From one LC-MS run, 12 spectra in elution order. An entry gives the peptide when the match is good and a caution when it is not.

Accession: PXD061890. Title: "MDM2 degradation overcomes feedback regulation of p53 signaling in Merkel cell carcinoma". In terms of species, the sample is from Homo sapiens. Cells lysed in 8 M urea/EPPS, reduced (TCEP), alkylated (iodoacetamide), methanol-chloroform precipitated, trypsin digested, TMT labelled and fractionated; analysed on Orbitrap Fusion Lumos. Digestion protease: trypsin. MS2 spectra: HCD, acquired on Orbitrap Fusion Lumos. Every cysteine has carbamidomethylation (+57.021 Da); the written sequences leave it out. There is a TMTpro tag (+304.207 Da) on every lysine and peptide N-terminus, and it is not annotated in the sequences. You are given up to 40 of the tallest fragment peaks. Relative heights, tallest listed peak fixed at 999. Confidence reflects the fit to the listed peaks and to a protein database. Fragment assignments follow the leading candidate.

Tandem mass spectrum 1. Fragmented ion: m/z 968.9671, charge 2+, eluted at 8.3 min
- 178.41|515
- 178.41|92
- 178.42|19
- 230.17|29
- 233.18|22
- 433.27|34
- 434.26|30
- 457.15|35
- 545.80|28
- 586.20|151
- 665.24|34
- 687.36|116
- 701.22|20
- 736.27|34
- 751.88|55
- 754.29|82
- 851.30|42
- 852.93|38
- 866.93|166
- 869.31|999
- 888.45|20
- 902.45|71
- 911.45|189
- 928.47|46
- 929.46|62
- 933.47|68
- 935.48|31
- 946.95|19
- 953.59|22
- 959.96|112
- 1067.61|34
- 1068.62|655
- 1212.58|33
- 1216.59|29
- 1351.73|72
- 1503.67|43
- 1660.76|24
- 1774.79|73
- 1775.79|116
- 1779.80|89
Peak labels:
ion	m/z
y(4)+	457.15
y(5)+	586.20
y(6)+	701.22
y(8)+	869.31
y(11)+	1503.67
b(1)+	434.26
b(3)+	953.59
b(4)+	1068.62
b(7)+	1351.73
b(10)++	866.93
b(11)++	902.45
y(8)-H2O+	851.30
prec-H2O++	959.96
int. PADETE[Cation:Na]	665.24
Candidates:
1. ESKDPADETEAD + a sodium ion in place of a proton (+21.982 Da) (site open) | probable, 90%

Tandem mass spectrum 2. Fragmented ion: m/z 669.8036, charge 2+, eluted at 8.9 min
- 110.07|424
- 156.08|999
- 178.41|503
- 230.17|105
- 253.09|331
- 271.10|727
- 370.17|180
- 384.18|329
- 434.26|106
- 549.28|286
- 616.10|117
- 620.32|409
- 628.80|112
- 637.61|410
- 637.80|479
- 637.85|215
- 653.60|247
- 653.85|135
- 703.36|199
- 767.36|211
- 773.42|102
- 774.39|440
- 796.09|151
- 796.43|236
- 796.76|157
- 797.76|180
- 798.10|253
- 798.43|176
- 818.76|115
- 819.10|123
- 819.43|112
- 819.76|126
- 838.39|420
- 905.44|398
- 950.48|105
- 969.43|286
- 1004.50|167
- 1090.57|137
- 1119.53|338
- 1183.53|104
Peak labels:
ion	m/z
y(1)+	156.08
y(2)+	271.10
y(3)+	370.17
b(1)+	434.26
b(2)+	549.28
b(3)+	620.32
b(4)+	767.36
b(5)+	838.39
b(6)+	969.43
b(8)+	1183.53
y(2)-H2O+	253.09
b(4)-CH4SO+	703.36
b(5)-CH4SO+	774.39
b(6)-CH4SO+	905.44
b(7)-CH4SO+	1004.50
b(8)-CH4SO+	1119.53
prec-CH4SO++	637.80
immonium H	110.07
Candidates:
1. EDAM[Oxidation]AMVDH | secure, 99%
Share of listed intensity explained: 61%
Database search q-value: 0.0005
Order not shown by the fragments: none

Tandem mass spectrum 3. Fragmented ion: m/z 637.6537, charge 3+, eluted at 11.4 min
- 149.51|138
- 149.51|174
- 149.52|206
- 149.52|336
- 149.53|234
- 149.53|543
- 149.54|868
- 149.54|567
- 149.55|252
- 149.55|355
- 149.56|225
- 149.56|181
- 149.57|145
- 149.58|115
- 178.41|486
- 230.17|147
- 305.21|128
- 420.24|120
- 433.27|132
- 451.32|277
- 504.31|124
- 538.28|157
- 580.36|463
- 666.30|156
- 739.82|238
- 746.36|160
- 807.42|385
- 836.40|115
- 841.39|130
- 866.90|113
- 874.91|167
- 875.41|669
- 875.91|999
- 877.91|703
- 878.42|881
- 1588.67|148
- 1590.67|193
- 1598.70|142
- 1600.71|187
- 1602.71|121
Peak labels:
ion	m/z
y(1)+	451.32
y(2)+	580.36
y(7)++	538.28
y(11)++	746.36
b(1)+	420.24
b(5)+	836.40
tag ion	305.21
Candidates:
1. DETGELSSADEK + a sodium ion in place of a proton (+21.982 Da) (site open) | uncertain, 40%
2. other | uncertain, 60%

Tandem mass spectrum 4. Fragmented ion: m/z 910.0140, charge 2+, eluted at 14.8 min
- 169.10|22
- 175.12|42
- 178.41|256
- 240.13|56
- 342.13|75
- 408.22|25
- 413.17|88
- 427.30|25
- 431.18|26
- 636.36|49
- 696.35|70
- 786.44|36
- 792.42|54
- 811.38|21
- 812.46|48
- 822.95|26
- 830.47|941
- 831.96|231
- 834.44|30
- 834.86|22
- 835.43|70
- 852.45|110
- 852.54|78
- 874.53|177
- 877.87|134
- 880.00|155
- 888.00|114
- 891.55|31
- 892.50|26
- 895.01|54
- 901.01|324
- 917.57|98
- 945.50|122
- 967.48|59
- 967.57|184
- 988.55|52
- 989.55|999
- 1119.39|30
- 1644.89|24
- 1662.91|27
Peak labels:
ion	m/z
y(1)+	175.12
y(8)+	830.47
y(9)+	945.50
b(2)+	874.53
b(3)+	989.55
b(10)+	1644.89
b(10)++	822.95
y(8)-H2O+	812.46
prec-H2O++	901.01
Candidates:
1. KDDPTLLSSGR with a sodium ion in place of a proton (+21.982 Da) (unlocalised) | uncertain, 40%
2. other | uncertain, 60%

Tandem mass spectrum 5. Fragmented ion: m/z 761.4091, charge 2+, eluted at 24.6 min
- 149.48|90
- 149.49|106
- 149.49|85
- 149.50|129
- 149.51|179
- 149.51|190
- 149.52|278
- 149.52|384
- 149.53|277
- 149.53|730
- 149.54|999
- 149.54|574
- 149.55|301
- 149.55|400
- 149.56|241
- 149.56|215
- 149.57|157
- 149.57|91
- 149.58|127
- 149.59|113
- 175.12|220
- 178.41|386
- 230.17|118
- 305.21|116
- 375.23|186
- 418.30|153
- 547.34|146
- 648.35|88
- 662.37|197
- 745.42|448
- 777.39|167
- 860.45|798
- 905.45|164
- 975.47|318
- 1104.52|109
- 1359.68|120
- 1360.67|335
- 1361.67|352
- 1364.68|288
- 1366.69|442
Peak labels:
ion	m/z
y(1)+	175.12
y(3)+	375.23
y(6)+	745.42
y(7)+	860.45
y(8)+	975.47
y(9)+	1104.52
b(1)+	418.30
b(2)+	547.34
b(3)+	662.37
b(4)+	777.39
b(5)+	905.45
tag ion	305.21
Candidates:
1. LEN[Deamidated]DQIESLR | secure, 99%
Share of listed intensity explained: 28%
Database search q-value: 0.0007
Order not shown by the fragments: I6-E7, S8-L9

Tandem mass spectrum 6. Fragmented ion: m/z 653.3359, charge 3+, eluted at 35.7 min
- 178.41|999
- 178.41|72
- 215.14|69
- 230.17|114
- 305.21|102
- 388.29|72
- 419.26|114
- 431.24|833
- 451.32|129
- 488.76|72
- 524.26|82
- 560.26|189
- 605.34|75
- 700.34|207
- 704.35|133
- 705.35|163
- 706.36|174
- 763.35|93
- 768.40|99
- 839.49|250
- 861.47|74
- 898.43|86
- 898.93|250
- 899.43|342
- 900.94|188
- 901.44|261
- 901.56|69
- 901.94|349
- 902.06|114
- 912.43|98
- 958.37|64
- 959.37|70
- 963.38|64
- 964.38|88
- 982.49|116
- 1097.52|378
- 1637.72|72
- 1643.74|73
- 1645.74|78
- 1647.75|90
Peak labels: none made
Candidates: unidentified

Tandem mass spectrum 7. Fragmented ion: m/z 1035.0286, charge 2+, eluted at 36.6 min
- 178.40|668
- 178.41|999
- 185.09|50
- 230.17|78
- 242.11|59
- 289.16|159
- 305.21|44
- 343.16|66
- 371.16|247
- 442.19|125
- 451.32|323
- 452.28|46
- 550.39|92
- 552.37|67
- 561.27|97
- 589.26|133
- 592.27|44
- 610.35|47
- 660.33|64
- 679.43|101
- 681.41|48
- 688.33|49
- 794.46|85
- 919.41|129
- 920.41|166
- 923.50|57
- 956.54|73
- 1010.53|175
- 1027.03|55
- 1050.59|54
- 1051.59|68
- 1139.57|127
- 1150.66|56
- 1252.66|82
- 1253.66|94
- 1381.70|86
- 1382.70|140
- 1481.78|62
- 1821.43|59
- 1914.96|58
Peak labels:
ion	m/z
y(2)+	289.16
y(5)+	592.27
y(8)+	919.41
b(1)+	452.28
b(3)+	610.35
tag ion	305.21
Candidates:
1. FSALQ[Deamidated]QAVPTESTDNR | outside chance, 30%
2. FSALQQ[Deamidated]AVPTESTDNR | outside chance, 30%
3. other | uncertain, 40%
The peaks do not settle the modification site.

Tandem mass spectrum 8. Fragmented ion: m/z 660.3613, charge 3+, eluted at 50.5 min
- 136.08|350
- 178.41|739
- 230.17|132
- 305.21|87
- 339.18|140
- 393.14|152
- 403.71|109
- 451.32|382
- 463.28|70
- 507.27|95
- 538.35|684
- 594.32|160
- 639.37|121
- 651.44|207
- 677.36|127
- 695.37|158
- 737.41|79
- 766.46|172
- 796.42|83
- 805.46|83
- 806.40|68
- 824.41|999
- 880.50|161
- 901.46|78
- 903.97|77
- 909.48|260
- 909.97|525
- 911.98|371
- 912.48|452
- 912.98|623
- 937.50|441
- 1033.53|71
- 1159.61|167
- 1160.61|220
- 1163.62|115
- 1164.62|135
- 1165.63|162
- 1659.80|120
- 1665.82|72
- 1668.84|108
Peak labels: none made
Candidates: unknown

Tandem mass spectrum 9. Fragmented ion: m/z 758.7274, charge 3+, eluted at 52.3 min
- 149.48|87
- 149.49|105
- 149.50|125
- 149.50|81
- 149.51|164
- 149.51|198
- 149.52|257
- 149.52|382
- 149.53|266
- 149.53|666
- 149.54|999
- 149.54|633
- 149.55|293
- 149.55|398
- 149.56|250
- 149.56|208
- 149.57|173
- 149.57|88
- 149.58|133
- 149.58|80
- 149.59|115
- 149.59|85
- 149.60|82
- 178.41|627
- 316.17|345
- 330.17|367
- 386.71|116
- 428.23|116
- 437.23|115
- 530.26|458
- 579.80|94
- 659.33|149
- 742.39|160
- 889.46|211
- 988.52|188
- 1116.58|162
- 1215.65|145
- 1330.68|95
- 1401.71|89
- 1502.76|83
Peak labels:
ion	m/z
y(6)+	742.39
y(7)+	889.46
y(8)+	988.52
y(9)+	1116.58
y(10)+	1215.65
y(11)+	1330.68
y(12)+	1401.71
y(13)+	1502.76
b(3)+	659.33
b(3)++	330.17
b(4)++	386.71
b(5)++	437.23
b(7)++	530.26
b(8)++	579.80
b(5)-H2O++	428.23
Candidates:
1. CGHLTADVQVFPRPEPF | secure, 99%
Share of listed intensity explained: 27%
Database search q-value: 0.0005
Order not shown by the fragments: C1-H3, P12-F17

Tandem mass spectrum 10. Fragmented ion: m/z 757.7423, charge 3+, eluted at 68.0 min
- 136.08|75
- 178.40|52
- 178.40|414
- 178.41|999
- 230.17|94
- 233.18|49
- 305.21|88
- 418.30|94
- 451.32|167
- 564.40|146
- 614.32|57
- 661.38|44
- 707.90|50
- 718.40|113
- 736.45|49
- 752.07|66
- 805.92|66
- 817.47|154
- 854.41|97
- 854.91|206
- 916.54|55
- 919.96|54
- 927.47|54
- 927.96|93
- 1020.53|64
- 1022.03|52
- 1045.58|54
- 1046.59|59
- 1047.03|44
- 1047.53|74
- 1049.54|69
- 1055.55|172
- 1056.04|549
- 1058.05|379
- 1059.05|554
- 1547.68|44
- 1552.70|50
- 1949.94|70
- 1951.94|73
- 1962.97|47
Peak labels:
ion	m/z
y(1)+	451.32
y(2)+	564.40
y(4)+	736.45
y(12)++	805.92
y(14)++	927.47
b(1)+	418.30
b(3)+	661.38
b(4)+	718.40
b(5)+	817.47
b(6)+	916.54
prec-NH3+++	752.07
immonium Y	136.08
tag ion	305.21
y(14)++ isotope	927.96
Candidates:
1. LNEGVVEFASYGDLK with a sodium ion in place of a proton (+21.982 Da) (unlocalised) | probable, 90%

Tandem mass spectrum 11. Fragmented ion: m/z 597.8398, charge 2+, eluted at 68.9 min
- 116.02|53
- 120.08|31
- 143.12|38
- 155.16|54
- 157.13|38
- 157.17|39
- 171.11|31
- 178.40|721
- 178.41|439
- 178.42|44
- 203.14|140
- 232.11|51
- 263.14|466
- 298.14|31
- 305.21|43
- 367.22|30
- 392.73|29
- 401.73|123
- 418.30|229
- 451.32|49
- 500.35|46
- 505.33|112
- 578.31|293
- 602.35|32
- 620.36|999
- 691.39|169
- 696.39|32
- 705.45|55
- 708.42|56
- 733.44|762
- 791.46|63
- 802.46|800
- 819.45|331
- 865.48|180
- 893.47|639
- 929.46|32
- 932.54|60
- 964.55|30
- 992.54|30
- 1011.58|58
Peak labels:
ion	m/z
y(2)+	203.14
b(1)+	418.30
b(2)+	505.33
b(3)+	620.36
b(4)+	733.44
b(5)+	893.47
b(6)+	992.54
b(3)-H2O+	602.35
a(4)+	705.45
a(5)+	865.48
a(6)+	964.55
tag ion	305.21
Candidates:
1. ISDLCVAL | secure, 99%
Share of listed intensity explained: 44%
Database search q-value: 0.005
Order not shown by the fragments: A7-L8

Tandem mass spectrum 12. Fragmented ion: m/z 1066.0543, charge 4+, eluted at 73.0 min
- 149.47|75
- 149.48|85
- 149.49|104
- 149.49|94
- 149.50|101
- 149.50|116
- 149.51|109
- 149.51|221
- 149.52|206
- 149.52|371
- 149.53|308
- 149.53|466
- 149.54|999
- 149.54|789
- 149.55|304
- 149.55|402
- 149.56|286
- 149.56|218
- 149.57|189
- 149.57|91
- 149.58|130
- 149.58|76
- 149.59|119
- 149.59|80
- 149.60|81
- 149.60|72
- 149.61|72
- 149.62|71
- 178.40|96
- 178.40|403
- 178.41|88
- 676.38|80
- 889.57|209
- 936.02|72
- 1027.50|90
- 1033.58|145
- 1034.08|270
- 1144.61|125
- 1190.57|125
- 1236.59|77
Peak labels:
ion	m/z
y(5)+	889.57
y(17)++	1033.58
b(10)+	1236.59
y(17)++ isotope	1034.08
Candidates:
1. GAGFNQNN[Deamidated]GAGSENFGLGVVPVSASPSSVEVHPVLEK | uncertain, 40%
2. GAGFNQN[Deamidated]NGAGSENFGLGVVPVSASPSSVEVHPVLEK | outside chance, 5%
3. GAGFN[Deamidated]QNNGAGSENFGLGVVPVSASPSSVEVHPVLEK | outside chance, 5%
4. other | uncertain, 50%
The peaks do not settle the modification site.